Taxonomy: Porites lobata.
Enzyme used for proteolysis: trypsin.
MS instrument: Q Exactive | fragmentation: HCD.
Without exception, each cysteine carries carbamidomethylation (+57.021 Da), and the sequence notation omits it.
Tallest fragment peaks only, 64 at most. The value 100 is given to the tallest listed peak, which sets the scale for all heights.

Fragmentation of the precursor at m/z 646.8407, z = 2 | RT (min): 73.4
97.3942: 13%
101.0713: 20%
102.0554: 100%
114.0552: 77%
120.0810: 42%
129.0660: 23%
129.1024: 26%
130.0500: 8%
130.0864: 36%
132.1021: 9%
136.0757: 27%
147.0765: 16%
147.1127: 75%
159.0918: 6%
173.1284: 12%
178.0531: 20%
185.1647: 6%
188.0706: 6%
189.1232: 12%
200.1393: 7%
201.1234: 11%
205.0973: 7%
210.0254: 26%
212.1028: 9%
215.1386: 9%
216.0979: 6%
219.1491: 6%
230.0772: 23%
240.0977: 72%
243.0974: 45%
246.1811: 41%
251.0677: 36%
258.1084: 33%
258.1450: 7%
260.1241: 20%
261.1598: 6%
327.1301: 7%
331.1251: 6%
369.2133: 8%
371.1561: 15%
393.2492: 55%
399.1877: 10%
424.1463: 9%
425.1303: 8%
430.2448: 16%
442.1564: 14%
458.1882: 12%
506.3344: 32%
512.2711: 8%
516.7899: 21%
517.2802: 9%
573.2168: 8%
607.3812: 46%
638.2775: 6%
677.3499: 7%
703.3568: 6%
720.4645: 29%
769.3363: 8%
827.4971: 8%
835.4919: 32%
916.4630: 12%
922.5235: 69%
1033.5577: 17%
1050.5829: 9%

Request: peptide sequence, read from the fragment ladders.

Precursor: m/z 646.8407; charge: 2+; neutral mass: 1291.667 Da.

y ions, from the C-terminus, starting at water plus a proton (19.018):
y1 147.1127: +128.0949 = K
y2 246.1811: +99.0684 = V
y3 393.2492: +147.0681 = F
y4 506.3344: +113.0852 = L/I
y5 607.3812: +101.0468 = T
y6 720.4645: +113.0833 = L/I
y7 835.4919: +115.0274 = D
y8 922.5235: +87.0316 = S
y9 1050.5829: +128.0594 = Q
Going from the last y ion to the whole peptide (MH+): 242.09 = perhaps N + Q (order unknown)

b series from the N-terminal end, starting value H+ (1.007):
b1 114.0552: +113.0479 = A with the terminal +42.01
b2 243.0974: +129.0422 = E
b3 371.1561: +128.0587 = Q
b4 458.1882: +87.0321 = S
b5 573.2168: +115.0286 = D

The matched peptide is [+42.0106]-AEQSDLTLFVK, calculated mass 1291.666 Da. The masses do not tell L from I, so that choice is not read from the ladders.

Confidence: 99%
Annotated peaks: 102.0554 immonium E | 114.0552 b1 | 147.1127 y1 | 240.0977 EQ-H2O internal | 922.5235 y8 | 393.2492 y3 | 607.3812 y5 | 243.0974 b2 | 120.0810 immonium F | 246.1811 y2 | 130.0864 y1-NH3 | 258.1084 EQ internal | 506.3344 y4 | 835.4919 y7 | 720.4645 y6 | 129.1024 y1-H2O | 516.7899 y9-H2O^2 | 101.0713 immonium Q | 1033.5577 y9-NH3 | 371.1561 b3 | 458.1882 b4 | 1050.5829 y9 | 517.2802 y9-NH3^2 | 215.1386 LT internal | 769.3363 b7-H2O | 573.2168 b5 | 261.1598 LF internal | 331.1251 QSD internal | 216.0979 QS internal